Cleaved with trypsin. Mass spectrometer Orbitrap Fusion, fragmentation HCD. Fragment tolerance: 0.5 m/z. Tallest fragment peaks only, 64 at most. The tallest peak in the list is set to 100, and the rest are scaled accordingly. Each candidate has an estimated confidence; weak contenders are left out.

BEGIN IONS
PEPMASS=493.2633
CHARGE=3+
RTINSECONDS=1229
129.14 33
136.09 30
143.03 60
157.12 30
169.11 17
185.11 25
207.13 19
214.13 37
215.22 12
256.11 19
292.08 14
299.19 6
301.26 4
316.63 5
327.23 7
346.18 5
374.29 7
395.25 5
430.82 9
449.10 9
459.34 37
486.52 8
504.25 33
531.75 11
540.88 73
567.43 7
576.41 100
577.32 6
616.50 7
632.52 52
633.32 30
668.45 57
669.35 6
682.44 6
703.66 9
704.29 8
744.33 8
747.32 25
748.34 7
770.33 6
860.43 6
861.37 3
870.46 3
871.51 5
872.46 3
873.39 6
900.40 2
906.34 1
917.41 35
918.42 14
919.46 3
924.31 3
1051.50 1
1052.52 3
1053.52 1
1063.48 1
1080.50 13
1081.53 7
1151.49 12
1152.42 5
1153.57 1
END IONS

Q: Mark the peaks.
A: y(3) +GNR (346.18) | y(5) +GT (504.25) | y(6)^2 +K (316.63) | y(7) +D (747.32) | y(7)^2 (374.29) | y(8) +L (860.43) | y(8)^2 (430.82) | y(9) +G (917.41) | y(9)^2 (459.34) | y(10) +Y (1080.50) | y(10)^2 (540.88) | y(11) +A (1151.49) | y(11)^2 (576.41) | y(13)^2 +AL (668.45) | y(14)^2 +A (703.66) | b(2) +AA (143.03) | b(3) +A (214.13) | b(4) +L (327.23) | y(1)-H2O (157.12) | y(9)-NH3 (900.40) | y(10)-H2O^2 (531.75) | a(4) (299.19) | y(12)^2 or y(6) (632.52) | Imm-Y (136.09) | y(7) iso1 (748.34) | y(8) iso1 (861.37) | y(9) iso1 (918.42) | y(10) iso1 (1081.53) | y(11) iso1 (1152.42)

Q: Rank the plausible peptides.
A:
* AAALAYGLDKGTGNR [0.99]

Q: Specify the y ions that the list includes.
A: y3, y5, y6, y7, y8, y9, y10, y11, y13 and y14.